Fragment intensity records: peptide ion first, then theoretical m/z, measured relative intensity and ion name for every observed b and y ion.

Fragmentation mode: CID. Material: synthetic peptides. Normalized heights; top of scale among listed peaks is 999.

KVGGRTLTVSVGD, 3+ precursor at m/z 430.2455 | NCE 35
134.0448	88	y1
143.0997	1	b3(2+)
191.0663	249	y2
228.1707	1	b2
285.1921	1	b3
290.1347	52	y3
300.1848	1	b6(2+)
342.2136	6	b4
356.7269	10	b7(2+)
377.1667	34	y4
407.2507	18	b8(2+)
456.7849	96	b9(2+)
474.2614	1	y9(2+)
476.2351	4	y5
498.3147	1	b5
500.3009	182	b10(2+)
549.8351	999	b11(2+)
577.2828	4	y6
578.3458	744	b12(2+)
580.8171	5	y12(2+)
599.3624	1	b6
690.3668	2	y7
712.4464	1	b7
912.5625	1	b9

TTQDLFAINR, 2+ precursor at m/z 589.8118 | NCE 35
175.1190	27	y1
203.1026	62	b2
289.1619	359	y2
310.6794	4	y5(2+)
331.1612	68	b3
367.2214	6	y6(2+)
402.2459	347	y3
446.1881	110	b4
473.2831	714	y4
488.7642	22	y8(2+)
539.2880	92	y9(2+)
559.2722	969	b5
620.3515	999	y5
706.3406	259	b6
733.4355	235	y6
777.3777	163	b7
848.4625	427	y7
890.4618	216	b8
976.5211	386	y8
1004.5048	46	b9
1077.5687	4	y9

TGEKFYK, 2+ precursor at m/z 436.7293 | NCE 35
147.1128	297	y1
159.0764	196	b2
208.6106	12	b4(2+)
282.1448	12	b5(2+)
288.1190	209	b3
293.1734	86	y4(2+)
310.1761	219	y2
357.6947	218	y5(2+)
363.6765	253	b6(2+)
386.2054	688	y6(2+)
416.2140	182	b4
457.2445	372	y3
563.2824	237	b5
585.3395	400	y4
714.3821	292	y5
726.3457	999	b6
771.4036	210	y6

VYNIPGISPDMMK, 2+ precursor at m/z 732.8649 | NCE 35
263.1390	23	b2
278.1533	15	y2
377.1819	194	b3
409.1938	3	y3
411.1984	1	y7(2+)
488.2355	10	y9(2+)
490.2660	238	b4
524.2207	2	y4
544.7776	2	y10(2+)
587.3188	13	b5
601.7990	5	y11(2+)
621.2735	26	y5
644.3402	5	b6
683.3307	5	y12(2+)
708.3055	103	y6
757.4243	67	b7
821.3896	7	y7
844.4564	22	b8
878.4110	25	y8
941.5091	1	b9
975.4638	999	y9
1056.5360	3	b10
1088.5479	22	y10
1187.5765	6	b11
1202.5908	29	y11
1318.6171	7	b12

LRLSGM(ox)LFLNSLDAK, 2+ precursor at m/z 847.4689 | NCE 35
270.1924	50	b2
333.1768	168	y3
383.2765	32	b3
394.2284	12	b7(2+)
446.2609	60	y4
454.2478	22	y8(2+)
467.7626	45	b8(2+)
470.3085	53	b4
524.3046	34	b9(2+)
527.3300	42	b5
533.2930	178	y5
581.3260	23	b10(2+)
584.3076	36	y10(2+)
624.8421	149	b11(2+)
647.3359	237	y6
656.3343	21	y12(2+)
674.3654	127	b6
681.3841	36	b12(2+)
712.8763	42	y13(2+)
738.8976	125	b13(2+)
760.4199	290	y7
774.4161	115	b14(2+)
787.4495	175	b7
790.9269	39	y14(2+)
907.4883	178	y8
934.5179	275	b8
1020.5724	99	y9
1047.6019	391	b9
1161.6449	221	b10
1167.6078	44	y10
1224.6293	44	y11
1248.6769	145	b11
1311.6613	44	y12
1361.7610	275	b12
1424.7454	64	y13
1476.7880	999	b13
1547.8251	227	b14
1580.8464	1	y14

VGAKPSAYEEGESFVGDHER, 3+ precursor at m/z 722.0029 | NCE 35
221.1139	2	y3(2+)
227.1446	22	b5(2+)
228.1343	11	b3
278.6273	8	y4(2+)
304.1616	45	y2
306.1792	6	b7(2+)
307.1381	9	y5(2+)
356.2292	131	b4
430.2065	56	y7(2+)
441.2205	136	y3
452.2322	50	b9(2+)
453.2820	32	b5
473.7225	128	y8(2+)
516.7535	54	b10(2+)
538.2438	75	y9(2+)
540.3140	34	b6
545.2642	122	b11(2+)
556.2474	106	y4
611.3511	172	b7
613.2689	532	y5
631.2758	114	y11(2+)
653.3015	74	b13(2+)
695.7971	115	y12(2+)
712.3373	986	y6
774.4145	120	b8
776.3699	49	b15(2+)
777.3288	51	y13(2+)
856.3633	63	y15(2+)
859.4057	230	y7
862.3941	80	b17(2+)
903.4570	144	b9
904.8897	999	y16(2+)
930.9236	42	b18(2+)
946.4377	235	y8
968.9372	40	y17(2+)
995.4449	89	b19(2+)
1004.4557	44	y18(2+)
1032.4996	139	b10
1075.4803	50	y9
1089.5211	79	b11
1132.5018	87	y10
1218.5637	73	b12
1261.5443	28	y11
1305.5957	12	b13
1390.5869	15	y12
1452.6642	11	b14
1551.7325	12	b15
1608.7540	2	b16

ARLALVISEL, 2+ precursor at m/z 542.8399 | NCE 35
228.1455	4	b2
261.1445	62	y2
263.1790	1	b5(2+)
341.2296	10	b3
348.1765	438	y3
369.2552	132	b7(2+)
412.2667	252	b4
412.7713	61	b8(2+)
461.2606	481	y4
477.2926	554	b9(2+)
507.3213	5	y9(2+)
525.3508	223	b5
560.3290	102	y5
624.4191	543	b6
673.4131	37	y6
737.5032	999	b7
744.4502	3	y7
824.5353	228	b8
857.5342	15	y8
953.5778	220	b9

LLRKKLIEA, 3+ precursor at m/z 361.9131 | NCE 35
192.1419	2	b3(2+)
219.0975	9	y2
227.1754	14	b2
256.1894	12	b4(2+)
287.1840	4	y5(2+)
320.2368	22	b5(2+)
332.1816	295	y3
351.2314	59	y6(2+)
376.7789	23	b6(2+)
383.2765	8	b3
429.2820	35	y7(2+)
433.3209	199	b7(2+)
445.2657	10	y4
485.8240	143	y8(2+)
497.8422	999	b8(2+)
511.3715	5	b4
573.3607	3	y5
639.4664	8	b5
701.4556	1	y6
752.5505	4	b6

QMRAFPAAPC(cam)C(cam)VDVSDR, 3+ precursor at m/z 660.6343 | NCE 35
244.1259	2	b4(2+)
260.1064	4	b2
290.1459	4	y2
296.1403	1	y5(2+)
317.6601	1	b5(2+)
366.1865	6	b6(2+)
377.1779	31	y3
401.7051	26	b7(2+)
416.2075	5	b3
425.6898	9	y7(2+)
437.2236	102	b8(2+)
476.2463	16	y4
485.7500	13	b9(2+)
487.2446	5	b4
505.7051	5	y8(2+)
554.2315	999	y9(2+)
565.7653	14	b10(2+)
589.7501	79	y10(2+)
591.2733	49	y5
625.2686	19	y11(2+)
634.3130	40	b5
645.7806	17	b11(2+)
673.7950	45	y12(2+)
690.3417	15	y6
695.3149	41	b12(2+)
731.3657	6	b6
747.3292	7	y13(2+)
752.8283	12	b13(2+)
782.8478	2	y14(2+)
802.3625	87	b14(2+)
802.4028	87	b7
845.8785	8	b15(2+)
850.3723	26	y7
860.8983	13	y15(2+)
873.4399	398	b8
903.3920	7	b16(2+)
970.4927	2	b9
1010.4030	12	y8
1107.4558	116	y9
1130.5234	3	b10
1178.4929	3	y10
1249.5300	1	y11
1290.5541	1	b11

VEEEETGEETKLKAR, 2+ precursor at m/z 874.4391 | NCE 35
246.1561	17	y2
358.1609	50	b3
374.2510	154	y3
423.2638	21	y7(2+)
487.2035	249	b4
487.3351	249	y4
516.2958	36	y9(2+)
566.8196	189	y10(2+)
615.4301	179	y5
616.2460	65	b5
631.2751	165	b11(2+)
631.3409	165	y11(2+)
687.8172	27	b12(2+)
695.8622	437	y12(2+)
716.4777	413	y6
717.2938	123	b6
751.8647	548	b13(2+)
760.3835	999	y13(2+)
774.3152	26	b7
787.3832	26	b14(2+)
824.9048	275	y14(2+)
845.5203	396	y7
903.3578	39	b8
974.5629	172	y8
1031.5844	795	y9
1032.4004	344	b9
1132.6321	819	y10
1133.4481	392	b10
1261.5431	291	b11
1261.6747	291	y11
1374.6271	126	b12
1390.7173	76	y12
1502.7220	121	b13
1519.7599	78	y13
1573.7592	65	b14
1648.8025	4	y14